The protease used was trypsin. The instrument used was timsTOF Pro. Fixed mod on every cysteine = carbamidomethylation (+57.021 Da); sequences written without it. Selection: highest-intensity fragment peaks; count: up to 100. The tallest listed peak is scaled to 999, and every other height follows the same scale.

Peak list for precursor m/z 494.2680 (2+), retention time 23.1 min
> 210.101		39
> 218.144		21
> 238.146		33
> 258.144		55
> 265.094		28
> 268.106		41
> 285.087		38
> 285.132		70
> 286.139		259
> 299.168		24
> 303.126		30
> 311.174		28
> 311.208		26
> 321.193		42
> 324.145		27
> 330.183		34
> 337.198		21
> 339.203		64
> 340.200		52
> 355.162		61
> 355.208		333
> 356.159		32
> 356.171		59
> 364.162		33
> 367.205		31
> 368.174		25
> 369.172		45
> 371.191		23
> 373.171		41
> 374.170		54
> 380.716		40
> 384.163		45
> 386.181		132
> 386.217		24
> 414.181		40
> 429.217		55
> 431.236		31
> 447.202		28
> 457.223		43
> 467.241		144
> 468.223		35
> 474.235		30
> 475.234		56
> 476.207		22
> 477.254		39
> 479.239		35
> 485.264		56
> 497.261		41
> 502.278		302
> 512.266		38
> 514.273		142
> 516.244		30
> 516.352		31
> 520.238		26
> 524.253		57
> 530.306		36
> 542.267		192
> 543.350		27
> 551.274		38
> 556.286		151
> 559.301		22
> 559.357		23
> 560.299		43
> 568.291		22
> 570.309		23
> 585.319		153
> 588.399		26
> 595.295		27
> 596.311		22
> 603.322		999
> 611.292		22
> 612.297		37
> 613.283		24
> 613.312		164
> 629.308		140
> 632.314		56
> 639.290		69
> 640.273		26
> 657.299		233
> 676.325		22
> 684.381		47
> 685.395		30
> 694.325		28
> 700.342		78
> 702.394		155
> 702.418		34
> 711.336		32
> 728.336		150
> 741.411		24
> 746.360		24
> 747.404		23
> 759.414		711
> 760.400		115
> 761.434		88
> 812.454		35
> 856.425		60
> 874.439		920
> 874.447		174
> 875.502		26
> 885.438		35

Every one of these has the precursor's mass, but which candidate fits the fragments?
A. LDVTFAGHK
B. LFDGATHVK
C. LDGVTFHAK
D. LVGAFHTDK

Best fit: C

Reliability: 0.99
Peak identities:
258.14  a3
285.13  int FH
286.14  b3
337.20  y3-H2O
355.21  y3
356.17  int FHA
368.17  int TFH-H2O
373.17  int DGVT
386.18  int TFH
429.22  y8-NH3 2+
485.26  parent-H2O 2+
502.28  y4
585.32  y5-H2O
603.32  y5
684.38  y6-H2O
702.39  y6
741.41  y7-H2O
759.41  y7
856.43  y8-H2O
874.44  y8